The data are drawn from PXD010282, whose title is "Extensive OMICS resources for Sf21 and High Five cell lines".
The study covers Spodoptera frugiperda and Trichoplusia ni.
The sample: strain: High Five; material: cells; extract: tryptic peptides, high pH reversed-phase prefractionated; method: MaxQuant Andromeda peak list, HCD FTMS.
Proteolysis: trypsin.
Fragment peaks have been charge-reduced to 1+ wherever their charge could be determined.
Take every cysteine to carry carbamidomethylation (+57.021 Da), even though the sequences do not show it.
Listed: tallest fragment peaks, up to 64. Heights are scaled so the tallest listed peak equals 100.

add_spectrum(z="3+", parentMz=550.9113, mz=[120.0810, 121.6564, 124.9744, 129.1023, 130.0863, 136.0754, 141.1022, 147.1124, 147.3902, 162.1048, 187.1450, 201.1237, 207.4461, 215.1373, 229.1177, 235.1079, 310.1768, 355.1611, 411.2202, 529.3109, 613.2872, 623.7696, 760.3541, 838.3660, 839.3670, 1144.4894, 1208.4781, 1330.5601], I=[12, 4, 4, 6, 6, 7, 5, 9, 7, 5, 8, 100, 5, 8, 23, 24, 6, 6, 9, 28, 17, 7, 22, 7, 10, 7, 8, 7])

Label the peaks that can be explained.
m/z 147.1124: y1 +K
m/z 310.1768: y2 +Y
m/z 411.2202: y3 +T
m/z 613.2872: y5 +SD
m/z 760.3541: y6 +F
m/z 1208.4781: y10
m/z 229.1177: b2 +DI
m/z 129.1023: y1-H2O
m/z 130.0863: y1-NH3
m/z 201.1237: a2
m/z 187.1450: int(IT-CO)
m/z 215.1373: int(IT)
m/z 235.1079: int(FS)
m/z 120.0810: imm. F
m/z 136.0754: imm. Y

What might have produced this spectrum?
DIITGDEM[+15.9949]FSDTYK
Est. probability: 0.99